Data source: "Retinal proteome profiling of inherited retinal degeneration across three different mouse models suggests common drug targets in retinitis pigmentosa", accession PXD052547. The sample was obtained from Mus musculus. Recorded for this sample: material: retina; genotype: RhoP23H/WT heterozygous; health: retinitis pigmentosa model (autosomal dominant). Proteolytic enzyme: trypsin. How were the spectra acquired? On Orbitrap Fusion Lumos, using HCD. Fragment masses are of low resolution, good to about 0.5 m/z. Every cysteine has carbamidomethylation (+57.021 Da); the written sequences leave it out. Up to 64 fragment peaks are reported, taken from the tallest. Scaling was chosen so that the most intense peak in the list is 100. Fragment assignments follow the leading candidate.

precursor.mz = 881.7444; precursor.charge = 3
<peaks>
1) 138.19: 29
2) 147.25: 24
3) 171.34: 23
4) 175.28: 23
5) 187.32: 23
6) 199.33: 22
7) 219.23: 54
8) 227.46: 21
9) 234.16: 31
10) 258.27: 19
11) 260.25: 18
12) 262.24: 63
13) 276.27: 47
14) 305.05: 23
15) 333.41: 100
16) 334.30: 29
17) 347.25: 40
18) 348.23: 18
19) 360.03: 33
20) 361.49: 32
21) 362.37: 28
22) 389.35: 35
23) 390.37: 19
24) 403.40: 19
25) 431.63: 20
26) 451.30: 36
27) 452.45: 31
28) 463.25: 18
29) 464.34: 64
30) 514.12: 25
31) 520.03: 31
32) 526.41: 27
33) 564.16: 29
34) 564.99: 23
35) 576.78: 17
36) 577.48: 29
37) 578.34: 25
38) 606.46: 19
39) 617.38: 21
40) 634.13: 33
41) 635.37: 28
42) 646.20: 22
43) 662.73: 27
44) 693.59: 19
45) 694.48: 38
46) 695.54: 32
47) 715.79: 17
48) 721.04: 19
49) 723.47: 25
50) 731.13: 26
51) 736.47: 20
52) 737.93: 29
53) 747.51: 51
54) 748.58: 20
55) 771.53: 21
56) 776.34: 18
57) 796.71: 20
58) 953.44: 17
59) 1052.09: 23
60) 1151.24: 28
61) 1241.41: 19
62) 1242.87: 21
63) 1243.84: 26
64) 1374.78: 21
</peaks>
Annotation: 147.25 [y1], 234.16 [a2], 258.27 [y2-H2O], 262.24 [b2], 276.27 [y2], 333.41 [b3], 389.35 [y3], 464.34 [b4], 526.41 [y9 2+], 577.48 [b5], 606.46 [a6], 617.38 [b6-NH3], 736.47 [y6], 737.93 [b15-H2O 2+ or y14-H2O 2+], 796.71 [b16 2+]
Putative peptide: NFAMIGLGCGEGGEVVVTDMDTIEK isolated at M+1 (prob. 40%) or none of these (prob. 60%)